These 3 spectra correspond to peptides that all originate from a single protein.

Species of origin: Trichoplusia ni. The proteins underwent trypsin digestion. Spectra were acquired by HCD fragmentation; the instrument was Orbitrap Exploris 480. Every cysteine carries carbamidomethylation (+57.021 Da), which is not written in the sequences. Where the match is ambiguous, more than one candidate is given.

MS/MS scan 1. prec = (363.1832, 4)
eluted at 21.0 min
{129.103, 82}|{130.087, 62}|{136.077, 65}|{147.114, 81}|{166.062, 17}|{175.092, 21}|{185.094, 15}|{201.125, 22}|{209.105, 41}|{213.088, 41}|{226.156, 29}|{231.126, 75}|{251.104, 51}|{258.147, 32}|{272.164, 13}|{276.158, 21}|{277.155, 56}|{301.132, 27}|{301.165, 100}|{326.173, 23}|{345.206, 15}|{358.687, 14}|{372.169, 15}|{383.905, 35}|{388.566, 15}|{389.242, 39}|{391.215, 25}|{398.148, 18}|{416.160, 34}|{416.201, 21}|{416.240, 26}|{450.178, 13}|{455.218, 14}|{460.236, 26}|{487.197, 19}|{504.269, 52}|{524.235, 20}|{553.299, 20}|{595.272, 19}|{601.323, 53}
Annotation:
| m/z | ion |
|---|---|
| 147.114 | y1 +K |
| 276.158 | y2 +E |
| 389.242 | y3 +L |
| 504.269 | y4 +D |
| 601.323 | y5 +P |
| 301.165 | y5++ |
| 391.215 | y10+++ |
| 416.160 | b3 +DYH |
| 487.197 | b4 +A |
| 129.103 | y1-H2O |
| 130.087 | y1-NH3 |
| 258.147 | y2-H2O |
| 398.148 | b3-H2O |
| 416.201 | b7-H2O++ |
| 251.104 | a2 |
| 358.687 | p-H2O++++ |
| 185.094 | internal-PD-CO |
| 209.105 | internal-HA |
| 213.088 | internal-PD |
| 226.156 | internal-PK |
| 301.132 | internal-YH |
| 326.173 | internal-PDL |
| 372.169 | internal-YHA |
| 455.218 | internal-PDLE |
| 136.077 | Y immonium |
ID: DYHAPKHPDLEK (confidence 0.99)

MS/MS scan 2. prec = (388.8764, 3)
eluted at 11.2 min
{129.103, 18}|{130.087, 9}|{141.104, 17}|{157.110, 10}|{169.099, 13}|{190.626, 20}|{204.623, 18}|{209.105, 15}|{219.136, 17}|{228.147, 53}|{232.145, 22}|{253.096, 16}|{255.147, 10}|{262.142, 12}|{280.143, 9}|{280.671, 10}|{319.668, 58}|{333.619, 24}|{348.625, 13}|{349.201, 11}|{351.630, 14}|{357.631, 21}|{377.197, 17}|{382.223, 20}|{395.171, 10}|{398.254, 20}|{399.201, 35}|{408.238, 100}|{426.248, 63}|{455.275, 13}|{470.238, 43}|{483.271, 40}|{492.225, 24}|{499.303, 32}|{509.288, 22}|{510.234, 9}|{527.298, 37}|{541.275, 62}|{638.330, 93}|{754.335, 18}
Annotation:
| m/z | ion |
|---|---|
| 262.142 | y2 +DK |
| 399.201 | y3 +H |
| 470.238 | y4 +A |
| 541.275 | y5 +A |
| 638.330 | y6 +P |
| 319.668 | y6++ |
| 228.147 | b2 +RA |
| 426.248 | b4 +PT |
| 527.298 | b5 +T |
| 129.103 | y1-H2O |
| 130.087 | y1-NH3 |
| 408.238 | b4-H2O |
| 204.623 | b4-H2O++ |
| 509.288 | b5-H2O |
| 255.147 | b5-H2O++ |
| 398.254 | a4 |
| 499.303 | a5 |
| 141.104 | internal-AP-CO |
| 169.099 | internal-AP |
| 209.105 | internal-AH |
| 253.096 | internal-HD |
| 280.143 | internal-AAH |
| 377.197 | internal-PAAH |
| 395.171 | internal-AAHD |
| 492.225 | internal-PAAHD |
ID: RAPTTPAAHDK (confidence 0.99)

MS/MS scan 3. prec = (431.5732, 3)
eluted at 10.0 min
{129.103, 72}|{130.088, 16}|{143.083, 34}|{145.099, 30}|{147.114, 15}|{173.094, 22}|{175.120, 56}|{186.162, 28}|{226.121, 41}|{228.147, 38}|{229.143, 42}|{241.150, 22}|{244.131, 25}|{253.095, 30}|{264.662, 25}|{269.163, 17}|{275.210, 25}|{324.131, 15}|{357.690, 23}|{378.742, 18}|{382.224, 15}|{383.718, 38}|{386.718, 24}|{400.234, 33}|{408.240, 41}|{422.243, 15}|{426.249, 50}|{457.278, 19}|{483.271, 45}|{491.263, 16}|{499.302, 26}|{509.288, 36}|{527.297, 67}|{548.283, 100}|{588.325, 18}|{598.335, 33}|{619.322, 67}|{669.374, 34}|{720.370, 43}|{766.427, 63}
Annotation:
| m/z | ion |
|---|---|
| 147.114 | y1 +K |
| 275.210 | y2 +K |
| 598.335 | y5 +AHD |
| 669.374 | y6 +A |
| 228.147 | b2 +RA |
| 426.249 | b4 +PT |
| 527.297 | b5 +T |
| 766.427 | b8 +PAA |
| 383.718 | b8++ |
| 129.103 | y1-H2O |
| 130.088 | y1-NH3 |
| 408.240 | b4-H2O |
| 509.288 | b5-H2O |
| 499.302 | a5 |
| 324.131 | internal-AHD |
ID: RAPTTPAAHDKK (confidence 0.99)

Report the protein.
40S ribosomal protein S10 (LOC113508227, A0A7E5X3M5).

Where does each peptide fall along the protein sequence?
DYHAPKHPDLEK (26-37), RAPTTPAAHDK (124-134), RAPTTPAAHDKK (124-135).

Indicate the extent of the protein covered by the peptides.
24 of its 158 residues (15%).